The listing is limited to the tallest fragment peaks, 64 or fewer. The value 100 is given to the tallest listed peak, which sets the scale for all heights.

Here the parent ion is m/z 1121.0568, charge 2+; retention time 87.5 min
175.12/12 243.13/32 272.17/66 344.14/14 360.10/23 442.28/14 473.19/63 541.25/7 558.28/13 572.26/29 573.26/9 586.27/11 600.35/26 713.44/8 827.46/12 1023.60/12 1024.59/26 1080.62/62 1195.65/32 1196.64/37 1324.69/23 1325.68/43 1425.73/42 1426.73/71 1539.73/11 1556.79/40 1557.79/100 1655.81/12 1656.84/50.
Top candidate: IEDDIVMTEDGPVNLSAGIPR 99%
Elemental formula: C95H157N25O35S
Calculated monoisotopic mass: 2240.0995 Da
Precursor mass error: -0.2 ppm
Bonds covered: 15 of 20
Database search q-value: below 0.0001
Precursor neutral mass: 2240.099 Da
Stretches of unproven order: I1-E2, P12-V13, S16-A17, G18-I19
Labelled peaks:
y1: 175.12
b2: 243.13
y2: 272.17
internal DDI: 344.14
internal EDD: 360.10
y4: 442.28
b4: 473.19
a5: 558.28
b5: 586.27
y6: 600.35
y7: 713.44
y8: 827.46
y10: 1023.60
y11: 1080.62
y12: 1195.65
y12 13C: 1196.64
y13: 1324.69
y14: 1425.73
y14 13C: 1426.73
y15-NH3: 1539.73
y15: 1556.79

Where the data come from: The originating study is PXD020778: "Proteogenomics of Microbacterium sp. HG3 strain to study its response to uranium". Organism(s): Microbacterium sp. Conditions of this sample: strain: HG3. The peptides come from proteins digested with trypsin. The mass spectrometer was Q Exactive HF.